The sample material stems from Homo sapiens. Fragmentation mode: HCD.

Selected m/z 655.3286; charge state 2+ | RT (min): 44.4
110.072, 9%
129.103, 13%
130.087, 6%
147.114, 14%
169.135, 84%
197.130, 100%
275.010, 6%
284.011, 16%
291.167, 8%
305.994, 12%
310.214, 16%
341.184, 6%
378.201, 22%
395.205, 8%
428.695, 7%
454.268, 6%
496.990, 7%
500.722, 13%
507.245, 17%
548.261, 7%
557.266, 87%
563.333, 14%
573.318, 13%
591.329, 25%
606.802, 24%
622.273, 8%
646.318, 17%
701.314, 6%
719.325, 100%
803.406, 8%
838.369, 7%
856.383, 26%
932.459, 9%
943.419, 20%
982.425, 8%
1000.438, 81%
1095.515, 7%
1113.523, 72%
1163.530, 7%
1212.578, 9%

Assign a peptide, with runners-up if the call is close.
PVIGSHPDESGSK
Probability: 99%

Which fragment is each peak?
110.072 H immonium, 129.103 y1-H2O, 130.087 y1-NH3, 147.114 y1, 169.135 a2, 197.130 b2, 291.167 y3, 310.214 b3, 378.201 y4, 395.205 int(IGSH), 428.695 y8^2+, 454.268 b5, 500.722 y10^2+, 507.245 y5, 548.261 y11-H2O^2+, 557.266 y11^2+, 563.333 a6, 573.318 b6-H2O, 591.329 b6, 606.802 y12^2+, 622.273 y6, 646.318 prec-H2O^2+, 701.314 y7-H2O, 719.325 y7, 803.406 b8, 838.369 y8-H2O, 856.383 y8, 932.459 b9, 943.419 y9, 982.425 y10-H2O, 1000.438 y10, 1095.515 y11-H2O, 1113.523 y11, 1163.530 b12

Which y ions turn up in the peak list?
y1, y3, y4, y5, y6, y7, y8, y9, y10, y11 and y12.

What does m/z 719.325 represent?
Peak at m/z 719.325, assigned y7: the last 7 residues (PDESGSK), charge 1+.